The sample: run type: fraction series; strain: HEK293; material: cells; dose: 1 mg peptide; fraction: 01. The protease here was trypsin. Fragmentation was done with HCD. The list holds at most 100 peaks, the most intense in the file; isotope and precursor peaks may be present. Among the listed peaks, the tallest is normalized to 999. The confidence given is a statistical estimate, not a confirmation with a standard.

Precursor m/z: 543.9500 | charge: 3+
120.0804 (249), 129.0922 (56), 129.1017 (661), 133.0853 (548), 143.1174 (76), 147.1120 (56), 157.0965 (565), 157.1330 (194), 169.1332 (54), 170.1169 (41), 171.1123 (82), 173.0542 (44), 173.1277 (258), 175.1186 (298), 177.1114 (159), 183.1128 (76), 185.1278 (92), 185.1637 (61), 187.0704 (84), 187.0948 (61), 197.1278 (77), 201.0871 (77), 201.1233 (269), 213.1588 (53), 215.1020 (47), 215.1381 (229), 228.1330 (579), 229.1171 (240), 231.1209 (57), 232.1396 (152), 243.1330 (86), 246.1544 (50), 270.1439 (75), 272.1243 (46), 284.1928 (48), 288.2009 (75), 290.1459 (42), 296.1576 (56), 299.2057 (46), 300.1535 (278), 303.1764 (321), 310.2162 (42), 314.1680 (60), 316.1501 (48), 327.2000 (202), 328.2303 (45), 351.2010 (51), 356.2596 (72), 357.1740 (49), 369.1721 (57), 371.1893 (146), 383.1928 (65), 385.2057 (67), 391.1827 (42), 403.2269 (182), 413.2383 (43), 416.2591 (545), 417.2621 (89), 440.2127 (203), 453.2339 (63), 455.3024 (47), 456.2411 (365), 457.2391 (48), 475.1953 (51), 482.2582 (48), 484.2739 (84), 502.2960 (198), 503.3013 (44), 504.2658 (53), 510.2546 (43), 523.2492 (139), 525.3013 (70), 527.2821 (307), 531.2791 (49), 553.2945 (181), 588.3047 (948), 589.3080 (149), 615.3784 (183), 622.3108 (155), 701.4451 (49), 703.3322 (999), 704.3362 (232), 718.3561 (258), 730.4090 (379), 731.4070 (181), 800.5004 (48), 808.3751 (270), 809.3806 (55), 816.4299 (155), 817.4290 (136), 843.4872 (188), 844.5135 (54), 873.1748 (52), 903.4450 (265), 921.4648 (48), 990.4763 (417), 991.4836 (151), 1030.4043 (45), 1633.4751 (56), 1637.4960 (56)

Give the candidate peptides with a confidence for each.
1) [Carbamyl]-LAVEALSSLDGDLAGR 99%

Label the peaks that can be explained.
ion	m/z
a(1)+	129.1017
internal AV-CO	143.1174
b(1)+	157.0965
internal AL-CO	157.1330
internal AV	171.1123
internal DG	173.0542
internal LS-CO	173.1277
y(1)+	175.1186
internal LS-H2O	183.1128
internal AL	185.1278
internal EA	201.0871
internal LS	201.1233
b(2)+	228.1330
internal VE	229.1171
y(2)+	232.1396
internal EAL-H2O	296.1576
a(3)+	299.2057
internal AVE	300.1535
y(3)+	303.1764
internal EAL	314.1680
internal SLD	316.1501
b(3)+	327.2000
internal GDLA	357.1740
internal AVEA	371.1893
internal VEAL	413.2383
y(4)+	416.2591
y(4)+ iso1	417.2621
b(4)+	456.2411
b(5)+	527.2821
y(5)+	531.2791
y(6)+	588.3047
y(6)+ iso1	589.3080
y(7)+	703.3322
y(7)+ iso1	704.3362
y(8)+	816.4299
y(8)+ iso1	817.4290
y(9)+	903.4450
y(10)+	990.4763
y(10)+ iso1	991.4836

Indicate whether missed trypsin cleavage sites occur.
No missed cleavages.

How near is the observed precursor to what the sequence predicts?
Calc. m/z 543.9529, error -5.4 ppm.

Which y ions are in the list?
y1, y2, y3, y4, y5, y6, y7, y8, y9 and y10.